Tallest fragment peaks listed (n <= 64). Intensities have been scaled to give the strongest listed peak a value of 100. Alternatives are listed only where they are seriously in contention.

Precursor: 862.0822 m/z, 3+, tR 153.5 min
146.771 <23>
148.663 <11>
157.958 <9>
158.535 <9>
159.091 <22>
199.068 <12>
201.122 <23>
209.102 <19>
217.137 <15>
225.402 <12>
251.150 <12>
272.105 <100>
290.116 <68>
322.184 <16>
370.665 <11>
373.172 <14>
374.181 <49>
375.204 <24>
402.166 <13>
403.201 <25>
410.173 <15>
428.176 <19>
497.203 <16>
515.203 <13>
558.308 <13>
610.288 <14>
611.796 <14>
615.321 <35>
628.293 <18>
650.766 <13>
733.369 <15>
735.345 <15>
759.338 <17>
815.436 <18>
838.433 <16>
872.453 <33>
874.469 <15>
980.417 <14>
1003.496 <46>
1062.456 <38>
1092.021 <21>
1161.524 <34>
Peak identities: y3 = 374.18, y5 = 558.31, y6 = 615.32, y8 = 815.44, y9 = 872.45, y10 = 1003.50, b3 = 290.12, b4 = 403.20, b12 = 1161.52, b3-H2O = 272.11, a4 = 375.20, internal SI = 201.12, internal HA = 209.10, internal LH = 251.15, internal ALH = 322.18, internal PGGSE = 428.18
Sequence: ASMIPGGSESIMYGTVMGSIGALHAF [good]
Chemical formula: C113H178N28O35S3
Monoisotopic mass: 2583.2172 Da
Precursor mass error: +2.9 ppm
Explained intensity: 57%
Cleavages seen: 9 of 25
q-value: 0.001
Measured neutral mass: 2583.225 Da

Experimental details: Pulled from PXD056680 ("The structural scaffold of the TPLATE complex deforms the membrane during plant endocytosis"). Sampled organism(s): Arabidopsis thaliana. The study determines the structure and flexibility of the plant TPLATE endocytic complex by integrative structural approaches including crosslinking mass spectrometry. The peptides result from digestion with trypsin.